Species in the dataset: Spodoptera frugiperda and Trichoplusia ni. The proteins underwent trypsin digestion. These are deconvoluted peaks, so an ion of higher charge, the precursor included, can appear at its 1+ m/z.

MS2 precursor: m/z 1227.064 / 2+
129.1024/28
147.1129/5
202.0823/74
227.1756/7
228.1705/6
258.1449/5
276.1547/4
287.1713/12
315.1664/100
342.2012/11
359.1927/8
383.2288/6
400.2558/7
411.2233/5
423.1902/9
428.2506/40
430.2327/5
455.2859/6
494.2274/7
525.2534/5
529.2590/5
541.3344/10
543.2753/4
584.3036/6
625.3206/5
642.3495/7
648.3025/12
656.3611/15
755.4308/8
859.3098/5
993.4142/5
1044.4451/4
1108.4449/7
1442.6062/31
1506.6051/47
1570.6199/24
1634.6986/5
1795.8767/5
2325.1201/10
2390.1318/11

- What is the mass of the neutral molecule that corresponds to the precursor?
  Taking the proton mass 1.00728 off the m/z and then multiplying by 2 gives 2452.113 Da.

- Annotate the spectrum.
    147.1129 y1+ +K
  276.1547 y2+ +E
  423.1902 y3+ +M(ox)
  494.2274 y4+ +A
  202.0823 b2+ +SN
  315.1664 b3+ +I
  428.2506 b4+ +I
  541.3344 b5+ +L
  656.3611 b6+ +D
  755.4308 b7+ +V
  129.1024 y1-H2O+
  258.1449 y2-H2O+
  359.1927 y3-CH4SO+
  430.2327 y4-CH4SO+
  648.3025 y6-CH4SO+
  993.4142 y9-CH4SO+
  1108.4449 y10-CH4SO+
  1506.6051 y13-CH4SO+
  1634.6986 y14-CH4SO+
  411.2233 b4-NH3+
  287.1713 a3+
  400.2558 a4+
  227.1756 int(II)
  228.1705 int(VK)
  342.2012 int(ILD)
  455.2859 int(IILD)

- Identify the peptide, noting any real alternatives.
  SNIILDVKPWDDETDM(ox)AAM(ox)EK, 0.99

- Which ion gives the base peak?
  The ion b3+ gives the peak at m/z 315.1664; it corresponds to the first 3 residues (SNI), charge 1+.

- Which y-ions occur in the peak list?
  y1, y2, y3 and y4.

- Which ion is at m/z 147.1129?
  m/z 147.1129 is due to y1+, that is, the last residue (K), charge 1+.